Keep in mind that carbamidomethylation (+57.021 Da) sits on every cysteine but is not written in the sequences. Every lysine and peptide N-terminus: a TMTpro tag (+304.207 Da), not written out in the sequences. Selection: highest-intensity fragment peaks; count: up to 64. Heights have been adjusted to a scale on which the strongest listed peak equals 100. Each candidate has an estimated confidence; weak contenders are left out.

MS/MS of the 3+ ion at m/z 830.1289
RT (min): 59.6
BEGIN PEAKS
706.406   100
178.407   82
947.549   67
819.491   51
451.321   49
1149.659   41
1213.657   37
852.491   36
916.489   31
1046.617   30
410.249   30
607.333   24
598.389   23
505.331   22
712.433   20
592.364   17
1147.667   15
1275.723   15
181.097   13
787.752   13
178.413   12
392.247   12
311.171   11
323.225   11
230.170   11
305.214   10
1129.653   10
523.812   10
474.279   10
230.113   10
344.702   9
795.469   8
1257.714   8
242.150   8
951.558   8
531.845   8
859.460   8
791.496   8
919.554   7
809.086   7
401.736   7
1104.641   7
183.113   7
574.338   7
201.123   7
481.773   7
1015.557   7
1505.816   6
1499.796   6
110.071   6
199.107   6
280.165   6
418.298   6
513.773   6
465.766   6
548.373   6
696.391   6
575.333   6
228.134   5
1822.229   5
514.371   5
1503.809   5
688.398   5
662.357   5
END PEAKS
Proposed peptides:
- SLSNLQVTQPTVGM(ox)NFK: secure
Mods: oxidation on M14
Elemental formula: C97[13C]14H184N24[15N]4O33S
Theoretical neutral mass: 2487.3652 Da
Mass error: -0.1 ppm
Matched intensity: 70%
Bonds covered: 15 of 16
Species: Homo sapiens
Order not fixed by the main ion series: P10-T11
Fragment matches: 706.406 b4; 947.549 b6; 819.491 b5; 451.321 y1; 1149.659 y8-64; 1213.657 y8; 852.491 y5-64; 916.489 y5; 1046.617 b7; 607.333 y8^2+; 598.389 y2; 505.331 b2; 712.433 y3; 592.364 b3; 1147.667 b8; 1275.723 b9; 181.097 PT-18 internal; 392.247 b1; 305.214 tag ion; 1129.653 b8-18; 230.113 TQ internal; 795.469 y4-64; 1257.714 b9-18; 242.150 LQ internal; 951.558 y6-64; 859.460 y4; 791.496 a5; 919.554 a6; 183.113 LS-18 internal; 201.123 LS internal; 1015.557 y6; 199.107 PT internal; 575.333 y8-64^2+; 228.134 NL internal; 688.398 b4-18; 662.357 y9-18^2+

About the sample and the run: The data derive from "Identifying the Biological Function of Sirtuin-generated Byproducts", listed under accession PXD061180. organism=Homo sapiens. Sample conditions: strain: HCT116; material: cell lysate; extract: soluble fraction after 48-58 °C heat gradient; multiplexed treatments: water control, O-acetyl-ADP-ribose, ADP-ribose, nicotinamide, NAD, AMP (1 mM each). Protease: trypsin. MS/MS on Orbitrap Fusion Lumos, fragmentation by HCD.